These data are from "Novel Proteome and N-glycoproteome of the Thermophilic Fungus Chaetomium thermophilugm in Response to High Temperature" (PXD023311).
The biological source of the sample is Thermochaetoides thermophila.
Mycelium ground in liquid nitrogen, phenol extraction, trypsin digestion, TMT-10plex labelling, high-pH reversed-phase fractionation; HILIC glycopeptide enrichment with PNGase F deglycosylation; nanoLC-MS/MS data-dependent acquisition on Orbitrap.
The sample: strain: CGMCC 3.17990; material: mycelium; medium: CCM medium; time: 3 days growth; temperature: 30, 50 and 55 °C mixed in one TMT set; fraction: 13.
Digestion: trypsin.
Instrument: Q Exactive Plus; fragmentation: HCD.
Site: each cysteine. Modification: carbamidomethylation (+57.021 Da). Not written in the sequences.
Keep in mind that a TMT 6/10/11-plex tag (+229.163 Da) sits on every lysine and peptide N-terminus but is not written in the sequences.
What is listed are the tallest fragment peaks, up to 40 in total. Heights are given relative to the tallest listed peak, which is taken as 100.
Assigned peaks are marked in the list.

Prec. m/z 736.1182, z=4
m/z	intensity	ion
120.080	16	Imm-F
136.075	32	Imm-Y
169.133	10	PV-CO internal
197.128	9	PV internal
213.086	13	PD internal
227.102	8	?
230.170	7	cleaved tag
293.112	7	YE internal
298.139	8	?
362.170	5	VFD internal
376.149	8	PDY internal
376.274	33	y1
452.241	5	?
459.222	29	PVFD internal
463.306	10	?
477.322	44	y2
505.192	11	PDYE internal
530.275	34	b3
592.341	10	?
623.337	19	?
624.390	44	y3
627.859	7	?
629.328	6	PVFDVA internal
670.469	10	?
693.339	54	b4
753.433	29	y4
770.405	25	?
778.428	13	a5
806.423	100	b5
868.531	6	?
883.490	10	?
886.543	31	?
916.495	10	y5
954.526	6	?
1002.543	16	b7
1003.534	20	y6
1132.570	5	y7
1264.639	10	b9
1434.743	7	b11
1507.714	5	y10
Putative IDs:
1. GQDYLPVFDVAPDYESYEFTK: 99%
Modified residues: only the fixed ones; Molecular formula: C132[13C]8H199N25[15N]2O42; Theoretical neutral mass: 2940.4475 Da; Error: -1.3 ppm; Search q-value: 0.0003; Protein's organism: Chaetomium thermophilum; Precursor neutral mass: 2940.444 Da